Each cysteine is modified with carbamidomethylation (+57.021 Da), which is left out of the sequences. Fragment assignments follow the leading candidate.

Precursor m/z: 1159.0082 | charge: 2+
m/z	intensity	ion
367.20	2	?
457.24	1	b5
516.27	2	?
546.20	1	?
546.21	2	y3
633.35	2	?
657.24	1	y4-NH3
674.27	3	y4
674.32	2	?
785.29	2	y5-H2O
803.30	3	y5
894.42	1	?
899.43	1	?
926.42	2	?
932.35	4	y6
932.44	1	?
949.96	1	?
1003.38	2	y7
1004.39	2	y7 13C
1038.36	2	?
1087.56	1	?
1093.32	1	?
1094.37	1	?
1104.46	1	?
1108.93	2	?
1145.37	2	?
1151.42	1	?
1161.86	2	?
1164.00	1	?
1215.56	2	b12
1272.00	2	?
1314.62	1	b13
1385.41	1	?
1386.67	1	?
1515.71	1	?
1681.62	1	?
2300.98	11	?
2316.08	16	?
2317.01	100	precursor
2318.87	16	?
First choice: NASLASSNNDLQVAEEQY(ph)QR
Assignment confidence: fairly confident
Elemental formula: C91H146N29O40P; Calculated mass: 2316.0019 Da; Cleavages seen: 7 of 19; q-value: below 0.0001; Measured neutral mass: 2316.002 Da

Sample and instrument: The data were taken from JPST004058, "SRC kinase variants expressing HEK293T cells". Species: Homo sapiens. Enzyme: trypsin.